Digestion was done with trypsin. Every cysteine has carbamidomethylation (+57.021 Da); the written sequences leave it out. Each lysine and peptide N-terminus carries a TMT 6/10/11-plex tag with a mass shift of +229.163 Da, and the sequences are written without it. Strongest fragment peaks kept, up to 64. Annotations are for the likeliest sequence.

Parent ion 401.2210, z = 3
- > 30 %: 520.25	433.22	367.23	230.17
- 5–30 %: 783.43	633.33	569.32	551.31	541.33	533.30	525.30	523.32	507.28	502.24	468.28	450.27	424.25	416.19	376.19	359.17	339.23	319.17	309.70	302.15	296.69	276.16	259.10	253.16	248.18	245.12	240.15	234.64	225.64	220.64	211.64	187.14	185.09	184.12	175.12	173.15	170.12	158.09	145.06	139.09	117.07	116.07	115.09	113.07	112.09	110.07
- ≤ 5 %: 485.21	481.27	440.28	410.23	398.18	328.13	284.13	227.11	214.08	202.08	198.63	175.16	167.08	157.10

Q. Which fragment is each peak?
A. y1 +R (175.12), y3 +GS (319.17), y4 +G (376.19), y5 +G (433.22), y6 +S (520.25), y7 +I (633.33), b1 +H (367.23), b1++ (184.12), b2 +T (468.28), b2++ (234.64), b3 +T (569.32), y1-NH3 (158.09), y2-NH3 (245.12), y3-NH3 (302.15), y4-NH3 (359.17), y5-NH3 (416.19), y6-H2O (502.24), b2-H2O (450.27), b2-H2O++ (225.64), b3-H2O (551.31), b3-H2O++ (276.16), a1 (339.23), a2 (440.28), a3 (541.33), internal SG-CO (117.07), internal SG (145.06), internal SGG (202.08), internal SGGG (259.10), immonium H (110.07), immonium R-NH3 (112.09), intact tag (230.17)

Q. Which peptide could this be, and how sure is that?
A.
- HTTISGGGSR - confident

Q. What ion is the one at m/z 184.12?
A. At m/z 184.12 the ion is b1++, which denotes the first residue (H), charge 2+.

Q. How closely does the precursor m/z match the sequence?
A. By calculation the m/z is 401.2211, which means an error of -0.2 ppm.